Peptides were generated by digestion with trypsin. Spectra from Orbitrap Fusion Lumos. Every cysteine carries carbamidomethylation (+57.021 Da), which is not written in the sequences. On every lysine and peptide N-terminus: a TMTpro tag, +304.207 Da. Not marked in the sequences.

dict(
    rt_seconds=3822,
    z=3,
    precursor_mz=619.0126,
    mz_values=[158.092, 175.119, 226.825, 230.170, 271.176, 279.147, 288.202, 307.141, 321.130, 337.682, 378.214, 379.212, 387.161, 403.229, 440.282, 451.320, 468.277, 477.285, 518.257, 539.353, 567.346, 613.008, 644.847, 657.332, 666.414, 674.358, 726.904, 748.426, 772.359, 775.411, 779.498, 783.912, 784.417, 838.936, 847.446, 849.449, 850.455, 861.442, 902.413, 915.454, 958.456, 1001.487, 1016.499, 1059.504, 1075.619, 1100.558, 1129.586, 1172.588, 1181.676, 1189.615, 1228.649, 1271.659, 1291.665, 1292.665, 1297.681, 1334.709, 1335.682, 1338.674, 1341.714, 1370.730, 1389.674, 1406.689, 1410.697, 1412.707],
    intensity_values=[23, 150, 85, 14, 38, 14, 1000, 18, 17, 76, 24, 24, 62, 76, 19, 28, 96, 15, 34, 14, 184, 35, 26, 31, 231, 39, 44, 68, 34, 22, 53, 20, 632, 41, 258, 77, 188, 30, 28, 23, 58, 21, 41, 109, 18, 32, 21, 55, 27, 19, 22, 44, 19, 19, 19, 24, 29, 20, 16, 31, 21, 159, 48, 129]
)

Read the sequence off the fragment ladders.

Charge 3+ and m/z 619.0126 put the neutral mass of the precursor at 1854.016 Da.

Reading the y ions from the C-terminus, with water plus a proton (19.018) as the start:
y1 175.119: +156.101 = R
y2 288.202: +113.083 = L/I
y3 403.229: +115.027 = D
y4 518.257: +115.028 = D
y5 674.358: +156.101 = R
y 1189.615: +515.257 = a gap, not read here
Last y ion to whole peptide (MH+): 665.41 = a gap, not read here

b series (read from the N-terminus; start 1.007, a proton):
b1 468.277: +467.270 = Y with the terminal +304.21
b2 567.346: +99.069 = V
b3 666.414: +99.068 = V
b4 779.498: +113.084 = L/I
b 1181.676: +402.178 = a gap, not read here

Putting the steps together: YVVL(402.178 Da)RDDLR. This is not a full sequence. I and L are not distinguished.

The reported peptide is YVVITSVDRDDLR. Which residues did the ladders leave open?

TSVD accounts for the 402.178 gap (calc. 402.175).
Whole peptide: calculated 1854.017 Da, measured 1854.016.

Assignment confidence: very strong, 99%
Marked peaks:
* 288.202 = y2
* 784.417 = b11²⁺
* 666.414 = b3
* 567.346 = b2
* 175.119 = y1
* 1059.504 = y9-NH3
* 468.277 = b1
* 403.229 = y3
* 337.682 = y5²⁺
* 387.161 = int. DRD
* 958.456 = y8-NH3
* 1172.588 = y10-NH3
* 779.498 = b4
* 726.904 = b10²⁺
* 1271.659 = y11-NH3
* 674.358 = y5
* 271.176 = y2-NH3
* 613.008 = p-H2O³⁺
* 772.359 = y6-NH3
* 518.257 = y4
* 657.332 = y5-NH3
* 1370.730 = y12-NH3
* 1181.676 = b8
* 644.847 = y11²⁺
* 158.092 = y1-NH3
* 775.411 = b11-H2O²⁺
* 1189.615 = y10
* 440.282 = a1
* 539.353 = a2